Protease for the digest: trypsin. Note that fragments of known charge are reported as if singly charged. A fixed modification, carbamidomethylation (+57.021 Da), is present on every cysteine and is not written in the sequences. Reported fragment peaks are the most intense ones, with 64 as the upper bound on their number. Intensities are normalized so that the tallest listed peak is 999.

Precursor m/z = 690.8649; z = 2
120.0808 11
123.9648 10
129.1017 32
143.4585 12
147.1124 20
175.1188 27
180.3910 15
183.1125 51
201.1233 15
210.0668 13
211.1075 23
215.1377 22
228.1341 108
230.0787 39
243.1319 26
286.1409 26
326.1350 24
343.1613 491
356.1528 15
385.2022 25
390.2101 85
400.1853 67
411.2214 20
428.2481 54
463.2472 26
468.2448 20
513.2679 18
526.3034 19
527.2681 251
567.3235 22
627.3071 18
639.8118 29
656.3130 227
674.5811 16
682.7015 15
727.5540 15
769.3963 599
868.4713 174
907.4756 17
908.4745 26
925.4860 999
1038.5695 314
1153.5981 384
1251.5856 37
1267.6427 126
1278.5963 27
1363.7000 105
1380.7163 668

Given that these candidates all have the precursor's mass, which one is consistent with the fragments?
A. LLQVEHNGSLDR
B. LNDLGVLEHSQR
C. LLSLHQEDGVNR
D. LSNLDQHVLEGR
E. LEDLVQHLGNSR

B - LNDLGVLEHSQR. Tally of matched b and y ions: 2 for A, 15 for B, 3 for C, 5 for D and 3 for E.

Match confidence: 99%
Fragment matches: 175.1188 -> y1 | 211.1075 -> b2-NH3 | 215.1377 -> int(LE-CO) | 228.1341 -> b2 | 230.0787 -> int(ND) | 243.1319 -> int(LE) | 286.1409 -> int(DLG) | 326.1350 -> b3-NH3 | 343.1613 -> b3 | 385.2022 -> y6 2+ | 390.2101 -> y3 | 400.1853 -> int(NDLG) | 463.2472 -> y8 2+ | 513.2679 -> b5 | 527.2681 -> y4 | 656.3130 -> y5 | 769.3963 -> y6 | 868.4713 -> y7 | 907.4756 -> y8-H2O | 925.4860 -> y8 | 1038.5695 -> y9 | 1153.5981 -> y10 | 1267.6427 -> y11 | 1380.7163 -> precursor